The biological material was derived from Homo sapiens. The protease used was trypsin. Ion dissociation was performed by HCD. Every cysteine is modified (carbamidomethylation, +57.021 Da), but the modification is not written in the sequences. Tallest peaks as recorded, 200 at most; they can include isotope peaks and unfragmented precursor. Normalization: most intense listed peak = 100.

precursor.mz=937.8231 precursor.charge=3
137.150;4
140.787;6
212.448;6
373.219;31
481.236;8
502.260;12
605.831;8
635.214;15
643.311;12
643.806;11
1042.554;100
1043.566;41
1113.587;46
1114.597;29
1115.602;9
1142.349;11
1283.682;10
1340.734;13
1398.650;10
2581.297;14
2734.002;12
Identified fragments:
* 373.219 = y3 +PTR
* 502.260 = y4 +E
* 1042.554 = y9
* 1113.587 = y10 +A
* 1283.682 = y12 +GL
* 1340.734 = y13 +G
* 1043.566 = y9+i
* 1114.597 = y10+i
* 1115.602 = y10+2i
Peptide candidates:
  QISPASIELSALEMGGLAPTQTLEPTR isolated at M+1 [0.55]
  something else [0.45]